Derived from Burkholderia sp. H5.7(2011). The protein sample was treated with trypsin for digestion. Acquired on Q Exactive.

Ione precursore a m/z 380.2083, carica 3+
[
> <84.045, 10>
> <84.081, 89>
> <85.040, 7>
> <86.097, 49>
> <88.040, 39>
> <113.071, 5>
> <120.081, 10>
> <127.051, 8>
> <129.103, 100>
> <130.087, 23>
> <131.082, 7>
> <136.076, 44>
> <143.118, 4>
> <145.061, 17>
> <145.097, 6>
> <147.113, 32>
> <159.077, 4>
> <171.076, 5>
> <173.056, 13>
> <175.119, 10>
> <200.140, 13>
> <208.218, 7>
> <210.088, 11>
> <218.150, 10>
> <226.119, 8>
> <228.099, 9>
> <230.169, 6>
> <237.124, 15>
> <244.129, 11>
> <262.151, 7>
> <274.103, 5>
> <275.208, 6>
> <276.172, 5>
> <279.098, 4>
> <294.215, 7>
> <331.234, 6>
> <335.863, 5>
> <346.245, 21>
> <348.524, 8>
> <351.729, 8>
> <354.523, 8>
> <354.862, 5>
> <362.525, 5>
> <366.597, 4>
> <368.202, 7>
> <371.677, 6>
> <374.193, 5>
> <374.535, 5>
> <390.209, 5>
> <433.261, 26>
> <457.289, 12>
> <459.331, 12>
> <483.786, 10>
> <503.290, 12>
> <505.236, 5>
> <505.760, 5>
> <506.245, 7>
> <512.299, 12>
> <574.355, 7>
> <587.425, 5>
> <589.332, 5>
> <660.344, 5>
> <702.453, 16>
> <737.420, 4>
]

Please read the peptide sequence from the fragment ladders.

Precursor: m/z 380.2083; charge: 3+; neutral mass: 1137.603 Da.

y series | from C-terminus | start H2O + H+ (19.018):
y1 147.113: +128.095 = K
y2 275.208: +128.095 = K
y3 346.245: +71.037 = A
y4 459.331: +113.086 = L/I
y5 587.425: +128.094 = K
y6 702.453: +115.028 = D
Last y ion to whole peptide (MH+): 436.16 = residues left unassigned

In the b series, reading runs from the N-terminus and begins at a proton (1.007):
b2 173.056: +172.049 = possibly D + G (order not shown)
b3 274.103: +101.047 = T

From b 274.103, y 702.453 and the neutral mass: 163.06 = Y

What the steps support is <172.049>TYDKLAKK; they leave the rest open. L stands for leucine or isoleucine, which have the same mass.

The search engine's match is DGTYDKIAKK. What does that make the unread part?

DG accounts for the 172.049 gap (calc. 172.048).
Whole peptide: calculated 1137.603 Da, measured 1137.603.

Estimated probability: 99%
Assignments: 84.08 [K-NH3 immonium] | 86.10 [L/I immonium] | 88.04 [a1] | 129.10 [y1-H2O] | 130.09 [y1-NH3] | 131.08 [int(GT-CO)] | 136.08 [Y immonium] | 145.06 [a2] | 147.11 [y1] | 159.08 [int(GT)] | 173.06 [b2] | 200.14 [int(AK)] | 230.17 [y4^2] | 244.13 [int(DK)] | 274.10 [b3] | 275.21 [y2] | 279.10 [int(YD)] | 294.22 [y5^2] | 346.25 [y3] | 351.73 [y6^2] | 374.54 [parent-NH3^3] | 433.26 [y7^2] | 459.33 [y4] | 483.79 [y8^2] | 503.29 [y9-H2O^2] | 512.30 [y9^2] | 587.43 [y5] | 702.45 [y6]